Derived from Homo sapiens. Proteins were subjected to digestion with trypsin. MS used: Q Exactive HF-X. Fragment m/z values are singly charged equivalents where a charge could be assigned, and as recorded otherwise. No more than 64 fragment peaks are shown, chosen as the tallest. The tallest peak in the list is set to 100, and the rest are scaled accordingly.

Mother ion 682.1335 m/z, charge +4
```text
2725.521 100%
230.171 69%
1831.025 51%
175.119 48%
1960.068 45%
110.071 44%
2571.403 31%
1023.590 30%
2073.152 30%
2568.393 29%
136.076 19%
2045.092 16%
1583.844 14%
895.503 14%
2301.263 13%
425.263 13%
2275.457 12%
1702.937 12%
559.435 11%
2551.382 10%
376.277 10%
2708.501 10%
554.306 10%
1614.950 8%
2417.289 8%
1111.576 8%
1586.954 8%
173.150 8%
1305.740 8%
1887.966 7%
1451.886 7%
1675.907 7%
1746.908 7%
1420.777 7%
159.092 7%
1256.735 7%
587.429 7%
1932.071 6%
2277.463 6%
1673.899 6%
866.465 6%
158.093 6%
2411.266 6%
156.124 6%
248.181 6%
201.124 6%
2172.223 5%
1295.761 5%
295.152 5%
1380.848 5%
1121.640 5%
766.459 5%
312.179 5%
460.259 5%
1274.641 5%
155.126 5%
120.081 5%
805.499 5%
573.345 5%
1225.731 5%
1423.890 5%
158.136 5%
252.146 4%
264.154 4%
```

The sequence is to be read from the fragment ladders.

The 4+ precursor at m/z 682.1335 corresponds to a neutral mass of 2724.505 Da.

The y-ion series, read from the C-terminus, with a start of 19.018 (water plus a proton):
y1 175.119: +156.101 = R
y2 312.179: +137.060 = H
y3 425.263: +113.084 = L/I
y4 554.306: +129.043 = E
y6 766.459: +212.153 = a gap (could be L/I + V, in either order)
y7 895.503: +129.044 = E
y9 1111.576: +216.073 = a gap (could be D + T, or E + S, in either order)
y10 1274.641: +163.065 = Y
y12 1702.937: +428.296 = a gap (could be A + K(+229.16), in either order)
Whole peptide (MH+) minus the last y ion: 1022.58 = an open gap

Here is the b series, read from the N-terminus and starting from a proton (1.007):
b1 587.429: +586.422 = K(+229.16) with the terminal +229.16
b? 1023.590: +436.161 = an open gap
b? 1380.848: +357.258 = K(+229.16)
b? 1451.886: +71.038 = A
b? 1614.950: +163.064 = Y
b? 1831.025: +216.075 = a gap (could be D + T, or E + S, in either order)
b? 1960.068: +129.043 = E
b? 2073.152: +113.084 = L/I
b? 2172.223: +99.071 = V
b? 2301.263: +129.040 = E
MH+ minus water minus the last b ion: 406.24 = an open gap

The steps fix [+229.1629]-K[+229.1629]{436.161}K[+229.1629]AY{216.075}ELVELHR, where a mass stands for residues that they leave open. L stands for leucine or isoleucine, which have the same mass.

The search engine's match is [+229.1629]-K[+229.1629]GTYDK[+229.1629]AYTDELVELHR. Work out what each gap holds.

436.161 = GTYD (calculated 436.159)
216.075 = TD (calculated 216.075)
Its calculated mass is 2724.506 Da, and the precursor gives 2724.505.

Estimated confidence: 99%
Peak identities:
175.12,y_1
312.18,y_2
425.26,y_3
554.31,y_4
766.46,y_6
895.50,y_7
1111.58,y_9
1274.64,y_10
1702.94,y_12
587.43,b_1
1023.59,b_5
1380.85,b_6
1451.89,b_7
1614.95,b_8
1831.03,b_10
1960.07,b_11
2073.15,b_12
2172.22,b_13
2301.26,b_14
158.09,y_1-NH3
295.15,y_2-NH3
559.44,a_1
1423.89,a_7
1586.95,a_8
1932.07,a_11
2725.52,parent
110.07,immonium H
136.08,immonium Y
230.17,intact tag